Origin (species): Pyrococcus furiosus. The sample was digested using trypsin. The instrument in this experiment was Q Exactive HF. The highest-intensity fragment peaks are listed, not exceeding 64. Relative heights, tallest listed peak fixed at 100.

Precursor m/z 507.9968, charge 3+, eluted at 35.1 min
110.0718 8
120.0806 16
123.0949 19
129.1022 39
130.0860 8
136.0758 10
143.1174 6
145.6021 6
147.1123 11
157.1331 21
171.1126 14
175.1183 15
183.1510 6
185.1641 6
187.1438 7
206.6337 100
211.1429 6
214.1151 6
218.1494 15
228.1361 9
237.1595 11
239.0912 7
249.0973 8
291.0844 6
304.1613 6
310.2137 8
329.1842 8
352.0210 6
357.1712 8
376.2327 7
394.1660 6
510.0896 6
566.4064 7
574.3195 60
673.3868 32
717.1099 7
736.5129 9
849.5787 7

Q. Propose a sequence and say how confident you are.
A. KKPLVVAIVGGIEAK [99%]

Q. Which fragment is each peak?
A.
147.1123  y1
218.1494  y2
574.3195  y6
673.3868  y7
129.1022  b2 2+
566.4064  b5
736.5129  b7
130.0860  y1-NH3
329.1842  y3-H2O
228.1361  GGI internal
310.2137  PLV internal

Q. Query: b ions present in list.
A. b2, b5 and b7.